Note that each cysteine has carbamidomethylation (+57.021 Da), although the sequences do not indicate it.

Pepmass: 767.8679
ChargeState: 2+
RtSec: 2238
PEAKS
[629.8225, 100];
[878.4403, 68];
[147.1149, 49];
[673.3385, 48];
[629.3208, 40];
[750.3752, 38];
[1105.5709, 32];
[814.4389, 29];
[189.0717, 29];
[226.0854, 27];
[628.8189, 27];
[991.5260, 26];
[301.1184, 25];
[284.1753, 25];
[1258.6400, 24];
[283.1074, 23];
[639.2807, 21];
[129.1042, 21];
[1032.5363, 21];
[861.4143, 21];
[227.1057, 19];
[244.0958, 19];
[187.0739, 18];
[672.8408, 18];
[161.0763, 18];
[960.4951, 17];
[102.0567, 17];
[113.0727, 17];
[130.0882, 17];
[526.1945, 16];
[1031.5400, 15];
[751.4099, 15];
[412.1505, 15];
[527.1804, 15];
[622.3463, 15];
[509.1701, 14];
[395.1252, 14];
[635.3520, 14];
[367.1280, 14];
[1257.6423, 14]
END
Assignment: ENGENIQDEM[Oxidation]LVK
Conf.: 99%
Chemical formula: C62H103N17O26S
Species: Carnobacterium maltaromaticum
Stretches of unproven order: E1-N2, E9-V12
Peak labels: a1 at 102.0567, y1-H2O at 129.1042, y1-NH3 at 130.0882, y1 at 147.1149, int. GE at 187.0739, b2-H2O at 226.0854, b2 at 244.0958, b3-H2O at 283.1074, b3 at 301.1184, b4-H2O at 412.1505, b5-H2O at 526.1945, b5-NH3 at 527.1804, y5 at 635.3520, b6-H2O at 639.2807, y6 at 750.3752, y7-CH4SO at 814.4389, y7-NH3 at 861.4143, y7 at 878.4403, y8 at 991.5260, y9 at 1105.5709

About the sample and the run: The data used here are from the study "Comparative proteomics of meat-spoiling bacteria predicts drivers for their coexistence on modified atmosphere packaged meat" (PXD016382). Sample details: material: bacterial cells; medium: meat simulation medium; time: exponential growth phase. Enzyme: trypsin. Instrument: Q Exactive HF-X; fragmentation: HCD.